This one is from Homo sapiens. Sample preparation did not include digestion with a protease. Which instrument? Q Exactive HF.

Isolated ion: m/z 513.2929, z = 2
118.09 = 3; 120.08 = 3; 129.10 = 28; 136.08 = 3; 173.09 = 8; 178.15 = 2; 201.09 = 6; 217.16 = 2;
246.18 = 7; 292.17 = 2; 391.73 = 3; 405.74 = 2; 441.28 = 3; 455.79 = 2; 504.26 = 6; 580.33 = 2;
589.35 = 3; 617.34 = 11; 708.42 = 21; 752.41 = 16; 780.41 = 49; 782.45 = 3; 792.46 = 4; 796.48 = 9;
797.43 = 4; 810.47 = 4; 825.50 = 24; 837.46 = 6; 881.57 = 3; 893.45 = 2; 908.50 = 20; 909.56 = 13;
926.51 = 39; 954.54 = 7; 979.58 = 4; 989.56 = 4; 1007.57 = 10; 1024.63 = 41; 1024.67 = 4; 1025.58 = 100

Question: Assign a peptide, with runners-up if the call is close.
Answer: {"AEFRIYKV": "very strong"}

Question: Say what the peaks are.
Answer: y1 (118.09), y2 (246.18), y6 (825.50), y7 (954.54), b2 (201.09), b4 (504.26), b5 (617.34), b6 (780.41), b7 (908.50), a2 (173.09), a5 (589.35), a6 (752.41), precursor (1025.58), int(FRIY) (580.33), immonium F (120.08), immonium Y (136.08)

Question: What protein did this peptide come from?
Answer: Bone morphogenetic protein 8A (BMP8A, Q7Z5Y6), residues 144 to 151; number of other genes with the same peptide: 1.

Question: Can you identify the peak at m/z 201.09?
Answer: m/z: 201.09 | Ion: b2 | Description: the first 2 residues (AE), charge 1+